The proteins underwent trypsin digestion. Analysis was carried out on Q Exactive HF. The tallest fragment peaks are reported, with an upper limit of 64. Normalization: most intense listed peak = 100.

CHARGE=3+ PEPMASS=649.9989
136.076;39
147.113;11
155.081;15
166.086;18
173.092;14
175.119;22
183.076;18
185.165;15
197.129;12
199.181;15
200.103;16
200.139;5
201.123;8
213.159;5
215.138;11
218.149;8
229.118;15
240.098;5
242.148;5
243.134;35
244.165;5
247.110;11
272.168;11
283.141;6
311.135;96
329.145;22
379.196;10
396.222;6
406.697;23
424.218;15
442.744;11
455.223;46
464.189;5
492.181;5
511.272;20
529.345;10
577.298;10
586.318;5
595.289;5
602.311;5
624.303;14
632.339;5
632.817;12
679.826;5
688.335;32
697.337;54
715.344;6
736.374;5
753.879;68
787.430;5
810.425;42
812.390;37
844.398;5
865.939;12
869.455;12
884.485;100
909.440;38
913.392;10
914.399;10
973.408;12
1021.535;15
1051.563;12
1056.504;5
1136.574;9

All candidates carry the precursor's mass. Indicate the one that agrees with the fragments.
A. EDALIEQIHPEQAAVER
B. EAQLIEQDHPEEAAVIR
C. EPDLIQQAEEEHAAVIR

B
The b and y ions that match come to 1 for A, 13 for B and 3 for C.

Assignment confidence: secure
Assignments: 175.119 (y1), 529.345 (y5), 787.430 (y7), 884.485 (y8), 442.744 (y8^2), 1021.535 (y9), 511.272 (y9^2), 1136.574 (y10), 632.817 (y11^2), 697.337 (y12^2), 753.879 (y13^2), 810.425 (y14^2), 329.145 (b3), 624.303 (y11-NH3^2), 688.335 (y12-H2O^2), 865.939 (y15-NH3^2), 183.076 (b2-H2O), 311.135 (b3-H2O), 424.218 (b4-H2O), 173.092 (a2), 185.165 (int VI-CO), 200.103 (int AQ), 213.159 (int VI), 215.138 (int IE-CO), 242.148 (int QL), 243.134 (int IE)